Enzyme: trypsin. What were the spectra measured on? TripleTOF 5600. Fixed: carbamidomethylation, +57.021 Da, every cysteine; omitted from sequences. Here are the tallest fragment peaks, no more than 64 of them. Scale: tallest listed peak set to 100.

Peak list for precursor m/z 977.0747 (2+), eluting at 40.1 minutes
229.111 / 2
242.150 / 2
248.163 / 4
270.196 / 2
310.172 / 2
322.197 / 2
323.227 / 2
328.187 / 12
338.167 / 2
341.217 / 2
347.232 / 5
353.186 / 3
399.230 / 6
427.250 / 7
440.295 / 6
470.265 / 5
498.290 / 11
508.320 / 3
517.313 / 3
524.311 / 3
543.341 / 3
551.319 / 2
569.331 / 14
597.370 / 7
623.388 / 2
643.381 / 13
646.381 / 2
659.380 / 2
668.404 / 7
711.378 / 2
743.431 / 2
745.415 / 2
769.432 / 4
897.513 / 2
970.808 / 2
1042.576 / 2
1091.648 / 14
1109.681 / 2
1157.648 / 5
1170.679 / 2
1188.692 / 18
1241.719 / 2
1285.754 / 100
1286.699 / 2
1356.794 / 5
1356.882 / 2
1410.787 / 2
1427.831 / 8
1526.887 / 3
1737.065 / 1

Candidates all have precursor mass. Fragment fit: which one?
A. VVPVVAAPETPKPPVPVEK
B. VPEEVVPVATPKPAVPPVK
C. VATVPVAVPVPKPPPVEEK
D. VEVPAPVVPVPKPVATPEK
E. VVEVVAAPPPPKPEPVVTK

E. Matches (b and y ions) = 6 for A, 1 for B, 1 for C, 1 for D and 16 for E.

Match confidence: confident
Marked peaks: {"y2": 248.163, "y3": 347.232, "y5": 543.341, "y7": 769.432, "y10": 1091.648, "y11": 1188.692, "y12": 1285.754, "y12(2+)": 643.381, "y13": 1356.794, "y14": 1427.831, "y15": 1526.887, "b3": 328.187, "b4": 427.250, "b6": 597.370, "b7": 668.404, "b14": 1410.787, "y11-H2O": 1170.679, "b3-H2O": 310.172, "b5-H2O": 508.320, "b15-H2O(2+)": 745.415, "int. VAA": 242.150, "int. VVAA": 341.217, "int. PPPPK": 517.313}